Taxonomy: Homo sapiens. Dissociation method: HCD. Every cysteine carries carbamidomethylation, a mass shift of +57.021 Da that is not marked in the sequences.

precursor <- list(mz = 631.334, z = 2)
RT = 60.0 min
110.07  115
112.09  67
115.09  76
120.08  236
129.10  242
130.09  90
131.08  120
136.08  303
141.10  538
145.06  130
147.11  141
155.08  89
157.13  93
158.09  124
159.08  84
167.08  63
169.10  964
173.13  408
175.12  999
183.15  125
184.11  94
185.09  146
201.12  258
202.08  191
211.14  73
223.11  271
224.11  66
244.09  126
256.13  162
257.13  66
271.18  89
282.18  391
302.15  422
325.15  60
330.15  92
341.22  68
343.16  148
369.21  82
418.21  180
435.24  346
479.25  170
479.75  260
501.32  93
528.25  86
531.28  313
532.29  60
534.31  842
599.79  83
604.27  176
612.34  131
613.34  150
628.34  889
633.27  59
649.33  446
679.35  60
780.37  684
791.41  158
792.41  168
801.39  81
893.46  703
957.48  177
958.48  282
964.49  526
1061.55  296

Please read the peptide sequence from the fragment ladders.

Neutral mass 1260.653 Da (precursor m/z 631.334, 2+).

For the y series, read from the C-terminus and start from water plus a proton (19.018):
y1 175.12: +156.10 = R
y3 435.24: +260.12 = a mass that would fit L/I + M(+15.99), or P + Y
y4 534.31: +99.07 = V
y5 649.33: +115.02 = D
y6 780.37: +131.04 = M
y7 893.46: +113.09 = L/I
y8 964.49: +71.03 = A
y9 1061.55: +97.06 = P
Subtract the last y ion from the whole peptide (MH+): 200.11 = a mass that would fit L/I + S, or T + V

b series read N-terminus first; origin at a proton (1.007):
b2 201.12: +200.11 = a mass that would fit L/I + S, or T + V
b4 369.21: +168.09 = a mass that would fit A + P
b6 613.34: +244.13 = a mass that would fit F + P, or L/I + M

These steps get as far as (200.11 Da)PALMDV(260.12 Da)R, leaving the gaps open. L stands for leucine or isoleucine, which have the same mass.

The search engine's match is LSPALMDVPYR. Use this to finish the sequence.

Gap 200.11 -> LS (200.116)
Gap 260.12 -> PY (260.116)
The peptide's calculated mass is 1260.654 Da.

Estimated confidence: 99%
Peak labels: 112.09 (imm. R-NH3) | 136.08 (imm. Y) | 141.10 (int PA-CO) | 158.09 (y1-NH3) | 167.08 (int SP-H2O) | 169.10 (int PA) | 173.13 (a2) | 175.12 (y1) | 185.09 (int SP) | 201.12 (b2) | 256.13 (int SPA) | 282.18 (int PAL) | 341.22 (a4) | 369.21 (b4) | 418.21 (y3-NH3) | 435.24 (y3) | 528.25 (int PALMD) | 531.28 (y9²⁺) | 534.31 (y4) | 613.34 (b6) | 649.33 (y5) | 780.37 (y6) | 893.46 (y7) | 964.49 (y8) | 1061.55 (y9)